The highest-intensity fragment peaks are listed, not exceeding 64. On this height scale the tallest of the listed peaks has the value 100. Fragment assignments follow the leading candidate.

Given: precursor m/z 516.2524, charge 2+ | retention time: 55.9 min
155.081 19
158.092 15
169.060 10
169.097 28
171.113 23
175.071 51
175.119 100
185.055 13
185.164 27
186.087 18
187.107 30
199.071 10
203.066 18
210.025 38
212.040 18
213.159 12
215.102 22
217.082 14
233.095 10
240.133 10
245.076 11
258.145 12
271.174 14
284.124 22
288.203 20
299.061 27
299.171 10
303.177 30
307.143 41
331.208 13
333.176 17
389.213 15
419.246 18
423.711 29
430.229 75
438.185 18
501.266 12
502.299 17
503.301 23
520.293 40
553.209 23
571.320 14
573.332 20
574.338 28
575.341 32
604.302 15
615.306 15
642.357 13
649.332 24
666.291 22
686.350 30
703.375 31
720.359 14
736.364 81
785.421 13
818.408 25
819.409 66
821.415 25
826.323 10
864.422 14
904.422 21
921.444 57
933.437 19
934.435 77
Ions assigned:
| m/z | ion |
|---|---|
| 158.09 | y1-NH3 |
| 175.12 | y1 |
| 187.11 | a2 |
| 215.10 | b2 |
| 389.21 | y3 |
| 502.30 | y4 |
| 573.33 | y5 |
Sequences that fit:
1. VDDEALVDR: probable, 90%
PTMs: none
Formula: C42H70N12O18
Error: -2.8 ppm
Explained intensity: 13%
Backbone bonds with an ion: 5 of 8
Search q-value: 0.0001
Protein: Adenylate kinase (adk-1, Q5LW36)
Location: 114-122
Precursor neutral mass: 1030.490 Da
Stretches of unproven order: V1-D2, D3-E4, V7-D8

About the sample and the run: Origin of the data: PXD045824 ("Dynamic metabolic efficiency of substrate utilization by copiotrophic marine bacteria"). The study's record names Alteromonas macleodii and Ruegeria pomeroyi DSS-3. Conditions of this sample: strain: DSS-3; material: cells; medium: acetate. Protease: trypsin. Analysis was carried out on Orbitrap Fusion.